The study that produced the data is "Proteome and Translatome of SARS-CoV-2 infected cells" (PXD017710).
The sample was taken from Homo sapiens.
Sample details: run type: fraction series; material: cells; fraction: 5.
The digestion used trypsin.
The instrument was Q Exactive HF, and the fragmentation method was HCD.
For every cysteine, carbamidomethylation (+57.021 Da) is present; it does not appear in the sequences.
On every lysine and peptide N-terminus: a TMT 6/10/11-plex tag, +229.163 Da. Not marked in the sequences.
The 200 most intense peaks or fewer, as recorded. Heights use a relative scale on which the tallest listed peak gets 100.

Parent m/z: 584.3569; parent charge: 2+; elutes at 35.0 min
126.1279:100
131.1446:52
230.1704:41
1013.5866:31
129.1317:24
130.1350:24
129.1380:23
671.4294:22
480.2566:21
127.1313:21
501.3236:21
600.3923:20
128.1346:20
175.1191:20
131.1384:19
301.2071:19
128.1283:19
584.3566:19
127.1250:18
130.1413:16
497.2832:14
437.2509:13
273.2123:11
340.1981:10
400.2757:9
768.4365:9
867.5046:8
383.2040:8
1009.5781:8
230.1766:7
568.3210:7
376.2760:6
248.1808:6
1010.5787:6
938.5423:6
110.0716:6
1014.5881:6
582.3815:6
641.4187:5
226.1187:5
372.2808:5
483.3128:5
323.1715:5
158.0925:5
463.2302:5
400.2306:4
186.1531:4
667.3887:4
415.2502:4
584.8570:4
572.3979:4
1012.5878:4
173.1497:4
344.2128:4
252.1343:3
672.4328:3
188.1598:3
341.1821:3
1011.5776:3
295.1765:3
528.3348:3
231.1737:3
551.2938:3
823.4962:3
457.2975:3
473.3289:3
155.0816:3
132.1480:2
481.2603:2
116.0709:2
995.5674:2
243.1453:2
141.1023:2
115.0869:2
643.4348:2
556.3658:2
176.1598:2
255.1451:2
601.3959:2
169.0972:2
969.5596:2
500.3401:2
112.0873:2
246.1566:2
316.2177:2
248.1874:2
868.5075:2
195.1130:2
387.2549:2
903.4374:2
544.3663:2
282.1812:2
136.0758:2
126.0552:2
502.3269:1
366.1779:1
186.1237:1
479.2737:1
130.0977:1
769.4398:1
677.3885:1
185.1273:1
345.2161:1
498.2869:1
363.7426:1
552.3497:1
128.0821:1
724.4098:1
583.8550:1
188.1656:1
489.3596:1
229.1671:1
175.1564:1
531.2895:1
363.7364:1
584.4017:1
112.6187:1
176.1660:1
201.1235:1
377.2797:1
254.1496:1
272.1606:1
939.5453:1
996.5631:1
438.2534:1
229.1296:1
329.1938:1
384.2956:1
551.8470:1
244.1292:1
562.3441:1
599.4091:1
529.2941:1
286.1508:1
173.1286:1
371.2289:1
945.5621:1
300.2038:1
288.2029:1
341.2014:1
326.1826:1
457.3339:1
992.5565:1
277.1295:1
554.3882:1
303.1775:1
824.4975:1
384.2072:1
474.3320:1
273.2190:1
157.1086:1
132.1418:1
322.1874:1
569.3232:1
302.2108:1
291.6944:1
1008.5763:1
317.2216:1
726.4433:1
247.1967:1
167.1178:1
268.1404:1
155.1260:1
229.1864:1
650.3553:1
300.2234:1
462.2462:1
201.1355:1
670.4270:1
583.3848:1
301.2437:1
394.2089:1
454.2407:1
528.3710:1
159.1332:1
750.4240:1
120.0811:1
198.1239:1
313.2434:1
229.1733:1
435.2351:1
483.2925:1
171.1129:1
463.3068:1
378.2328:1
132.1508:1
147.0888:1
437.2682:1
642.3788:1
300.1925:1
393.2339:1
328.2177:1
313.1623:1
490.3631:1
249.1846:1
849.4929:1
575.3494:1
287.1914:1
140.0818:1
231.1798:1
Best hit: AVTVAPPGAR
Reliability: 99%
Not ruled out: none close
PTMs: only the fixed ones
Intensity explained: 73%
Bond coverage: 9 of 9
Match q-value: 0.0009
Protein match: Heterogeneous nuclear ribonucleoprotein U (HNRNPU, Q00839)
Position in protein: 195-204
Protein's organism: Homo sapiens
Precursor neutral mass: 1166.699 Da
Termini: one end was not made by the enzyme
Order not fixed by the main ion series: none
Peaks accounted for:
* 175.1191 = y1
* 246.1566 = y2
* 303.1775 = y3
* 400.2306 = y4
* 497.2832 = y5
* 568.3210 = y6
* 667.3887 = y7
* 768.4365 = y8
* 867.5046 = y9
* 301.2071 = b1
* 400.2757 = b2
* 501.3236 = b3
* 600.3923 = b4
* 671.4294 = b5
* 157.1086 = y1-18
* 158.0925 = y1-17
* 229.1296 = y2-17
* 286.1508 = y3-17
* 383.2040 = y4-17
* 480.2566 = y5-17
* 551.2938 = y6-17
* 750.4240 = y8-18
* 849.4929 = y9-18
* 483.3128 = b3-18
* 582.3815 = b4-18
* 273.2123 = a1
* 372.2808 = a2
* 473.3289 = a3
* 572.3979 = a4
* 643.4348 = a5
* 575.3494 = parent-18(2+)
* 584.3566 = parent(2+)
* 141.1023 = int AP-28
* 155.0816 = int PG
* 167.1178 = int PP-28
* 169.0972 = int AP
* 171.1129 = int VA
* 173.1286 = int VT-28
* 195.1130 = int PP
* 201.1235 = int VT
* 226.1187 = int PGA
* 252.1343 = int PPG
* 254.1496 = int TVA-18
* 272.1606 = int TVA
* 282.1812 = int VTV-18
* 300.1925 = int VTV
* 323.1715 = int APPG
* 371.2289 = int VTVA
* 112.0873 = imm. R-17
* 230.1704 = whole tag
* 126.1279 = reporter
* 127.1250 = reporter
* 127.1313 = reporter
* 128.1283 = reporter
* 128.1346 = reporter
* 129.1317 = reporter
* 129.1380 = reporter
* 130.1350 = reporter
* 130.1413 = reporter
* 131.1384 = reporter
* 131.1446 = reporter
* 132.1418 = reporter 13C
* 132.1480 = reporter 13C
* 231.1737 = whole tag 13C
* 302.2108 = b1 13C
* 384.2072 = y4-17 13C
* 474.3320 = a3 13C
* 481.2603 = y5-17 13C
* 498.2869 = y5 13C
* 502.3269 = b3 13C
* 569.3232 = y6 13C
* 583.3848 = b4-18 13C
* 584.8570 = parent(2+) 13C
* 601.3959 = b4 13C
* 672.4328 = b5 13C
* 769.4398 = y8 13C
* 868.5075 = y9 13C